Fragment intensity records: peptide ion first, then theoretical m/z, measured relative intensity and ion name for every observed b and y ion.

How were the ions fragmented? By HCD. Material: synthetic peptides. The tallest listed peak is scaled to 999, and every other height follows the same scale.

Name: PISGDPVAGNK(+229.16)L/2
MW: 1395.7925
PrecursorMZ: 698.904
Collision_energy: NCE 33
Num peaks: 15
211.144 330 b2+
298.176 160 b3+
355.198 90 b4+
464.295 180 y7++
470.225 659 b5+
489.360 80 y2+
603.403 70 y3+
633.356 80 b11++
660.424 400 y4+
731.461 490 y5+
830.530 100 y6+
927.582 999 y7+
1042.609 80 y8+
1099.631 120 y9+
1186.663 290 y10+

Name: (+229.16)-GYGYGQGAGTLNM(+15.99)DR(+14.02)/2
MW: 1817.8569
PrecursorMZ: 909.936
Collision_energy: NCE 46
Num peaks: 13
189.135 999 y1+
287.192 619 b1+
304.162 210 y2+
450.255 380 b2+
507.276 460 b3+
670.340 330 b4+
727.361 240 b5+
855.420 170 b6+
912.441 160 b7+
983.478 90 b8+
1040.500 90 b9+
1141.548 40 b10+
1254.632 10 b11+

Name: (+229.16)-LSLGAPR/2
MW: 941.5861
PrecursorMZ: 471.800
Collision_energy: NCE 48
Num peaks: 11
175.119 999 y1+
257.161 51 y5++
272.172 589 y2+
343.209 77 y3+
343.254 615 b1+
400.230 154 y4+
430.286 897 b2+
513.314 77 y5+
543.370 384 b3+
600.392 871 b4+
671.429 77 b5+

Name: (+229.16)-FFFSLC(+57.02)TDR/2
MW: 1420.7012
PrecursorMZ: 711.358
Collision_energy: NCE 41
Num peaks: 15
175.119 999 y1+
290.146 70 y2+
377.239 470 b1+
391.194 70 y3+
524.307 380 b2+
551.224 70 y4+
664.308 60 y5+
671.375 320 b3+
751.340 110 y6+
758.407 470 b4+
871.492 100 b5+
898.409 100 y7+
1031.522 30 b6+
1045.477 140 y8+
1247.597 70 b8+

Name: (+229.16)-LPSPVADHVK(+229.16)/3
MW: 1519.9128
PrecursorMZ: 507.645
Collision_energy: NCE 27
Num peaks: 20
306.705 749 y3++
343.254 250 b1+
364.219 250 y4++
376.276 999 y1+
399.737 290 y5++
475.344 789 y2+
497.798 120 y7++
523.795 909 b8++
527.339 300 b3+
541.314 20 y8++
573.329 390 b9++
589.840 340 y9++
612.403 180 y3+
624.392 10 b4+
723.460 150 b5+
727.430 130 y4+
794.497 110 b6+
798.467 100 y5+
897.536 10 y6+
909.524 410 b7+

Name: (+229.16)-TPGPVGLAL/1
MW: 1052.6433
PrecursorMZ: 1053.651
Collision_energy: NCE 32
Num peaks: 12
203.139 20 y2+
331.218 719 b1+
428.271 10 b2+
485.292 220 b3+
569.366 160 y6+
582.345 30 b4+
626.387 50 y7+
681.413 230 b5+
723.440 999 y8+
738.435 220 b6+
851.519 260 b7+
922.556 180 b8+

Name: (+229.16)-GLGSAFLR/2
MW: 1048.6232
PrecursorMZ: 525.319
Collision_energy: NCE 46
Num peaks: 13
175.119 999 y1+
287.192 240 b1+
288.203 90 y2+
400.276 120 b2+
435.271 40 y3+
457.297 230 b3+
506.309 70 y4+
544.329 839 b4+
593.341 20 y5+
615.366 799 b5+
650.362 90 y6+
762.435 190 b6+
763.446 70 y7+

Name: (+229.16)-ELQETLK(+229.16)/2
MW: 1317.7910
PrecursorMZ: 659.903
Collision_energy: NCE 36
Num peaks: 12
359.213 999 b1+
376.276 725 y1+
472.297 463 b2+
489.360 294 y2+
590.407 536 y3+
600.355 463 b3+
719.450 410 y4+
729.398 536 b4+
830.446 473 b5+
847.509 400 y5+
943.530 305 b6+
960.593 536 y6+